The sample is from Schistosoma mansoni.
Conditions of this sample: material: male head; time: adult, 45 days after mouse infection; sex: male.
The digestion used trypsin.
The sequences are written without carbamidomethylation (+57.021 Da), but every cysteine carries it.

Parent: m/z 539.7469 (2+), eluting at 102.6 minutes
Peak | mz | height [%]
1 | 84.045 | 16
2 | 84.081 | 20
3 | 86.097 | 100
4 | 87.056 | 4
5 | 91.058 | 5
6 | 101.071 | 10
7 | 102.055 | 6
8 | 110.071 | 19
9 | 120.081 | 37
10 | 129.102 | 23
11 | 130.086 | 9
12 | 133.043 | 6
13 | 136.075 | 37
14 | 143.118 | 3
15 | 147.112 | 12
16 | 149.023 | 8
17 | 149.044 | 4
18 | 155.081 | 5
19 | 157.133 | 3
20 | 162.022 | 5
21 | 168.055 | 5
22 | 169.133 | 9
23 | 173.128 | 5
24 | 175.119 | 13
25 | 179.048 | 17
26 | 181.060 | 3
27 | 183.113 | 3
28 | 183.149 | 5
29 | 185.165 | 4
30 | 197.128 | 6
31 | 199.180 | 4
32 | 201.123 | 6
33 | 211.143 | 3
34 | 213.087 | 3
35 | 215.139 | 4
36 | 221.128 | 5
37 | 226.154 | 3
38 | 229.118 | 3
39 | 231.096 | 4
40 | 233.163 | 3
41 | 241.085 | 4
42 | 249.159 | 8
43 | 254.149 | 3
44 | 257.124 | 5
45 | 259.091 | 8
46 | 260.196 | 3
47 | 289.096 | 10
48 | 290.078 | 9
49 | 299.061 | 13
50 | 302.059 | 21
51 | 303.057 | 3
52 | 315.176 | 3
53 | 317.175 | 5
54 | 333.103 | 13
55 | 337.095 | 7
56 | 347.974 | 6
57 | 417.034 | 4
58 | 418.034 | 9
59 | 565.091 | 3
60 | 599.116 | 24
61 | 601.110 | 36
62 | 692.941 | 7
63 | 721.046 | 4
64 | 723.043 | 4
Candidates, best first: none found
Observed mass: 1077.479 Da